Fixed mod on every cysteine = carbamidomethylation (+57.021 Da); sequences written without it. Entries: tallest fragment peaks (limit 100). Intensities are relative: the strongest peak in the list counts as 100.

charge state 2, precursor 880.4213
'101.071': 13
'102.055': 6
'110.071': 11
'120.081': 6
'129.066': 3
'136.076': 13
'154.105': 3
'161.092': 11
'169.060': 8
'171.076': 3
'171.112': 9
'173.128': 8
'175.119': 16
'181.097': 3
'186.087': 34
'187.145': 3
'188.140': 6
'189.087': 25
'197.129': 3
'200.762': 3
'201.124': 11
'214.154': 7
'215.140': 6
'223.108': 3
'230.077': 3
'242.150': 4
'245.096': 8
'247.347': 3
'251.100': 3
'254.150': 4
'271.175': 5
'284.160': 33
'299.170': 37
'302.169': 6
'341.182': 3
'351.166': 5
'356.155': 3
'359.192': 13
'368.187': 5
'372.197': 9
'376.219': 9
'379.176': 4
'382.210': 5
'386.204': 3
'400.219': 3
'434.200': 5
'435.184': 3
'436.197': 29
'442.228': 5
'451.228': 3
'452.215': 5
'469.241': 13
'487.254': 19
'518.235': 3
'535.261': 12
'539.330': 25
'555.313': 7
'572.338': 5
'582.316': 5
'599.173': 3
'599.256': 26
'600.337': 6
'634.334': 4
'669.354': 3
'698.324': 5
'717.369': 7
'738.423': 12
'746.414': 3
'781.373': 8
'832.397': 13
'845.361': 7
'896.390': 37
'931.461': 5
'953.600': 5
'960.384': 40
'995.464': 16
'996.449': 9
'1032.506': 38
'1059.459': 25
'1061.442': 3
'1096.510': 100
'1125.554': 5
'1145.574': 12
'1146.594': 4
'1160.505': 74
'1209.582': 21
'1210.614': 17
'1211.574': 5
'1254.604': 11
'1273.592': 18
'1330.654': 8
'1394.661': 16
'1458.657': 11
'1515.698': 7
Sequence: TSIGQITVDM[+15.9949]VYGGM[+15.9949]R
ID confidence: confident, 99%
Mods: oxidation on M10 and oxidation on M15 | Formula: C73H122N20O26S2 | Calculated monoisotopic mass: 1758.8281 Da | Backbone bonds with an ion: 13 of 15 | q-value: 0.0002 | Protein match: Citrate synthase, mitochondrial (cs, Q7ZVY5) | Residues the ladder does not order: T1-S2, G14-M15
Interpreted peaks:
101.071: Imm-Q
136.076: Imm-Y
161.092: a2
171.076: b2-H2O
175.119: y1
189.087: b2
284.160: b3-H2O
299.170: internal IGQ
302.169: b3
341.182: b4-H2O
359.192: b4
372.197: y4-CH4SO
379.176: y3
386.204: internal SIGQ
400.219: internal GQIT
436.197: y4
469.241: b5-H2O
487.254: b5
535.261: y5-CH4SO
572.338: a6
582.316: b6-H2O
599.256: y5
600.337: b6
634.334: y6-CH4SO
698.324: y6
845.361: y7
896.390: y8-CH4SO
960.384: y8
995.464: y9-CH4SO
1059.459: y9
1096.510: y10-CH4SO
1160.505: y10
1273.592: y11
1458.657: y13

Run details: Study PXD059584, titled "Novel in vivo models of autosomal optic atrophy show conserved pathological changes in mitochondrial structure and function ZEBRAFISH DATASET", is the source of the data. Biological source: Danio rerio. Sample details: material: larval heads. The peptides come from proteins digested with trypsin. MS used: Q Exactive. Fragment m/z values are singly charged equivalents where a charge could be assigned, and as recorded otherwise.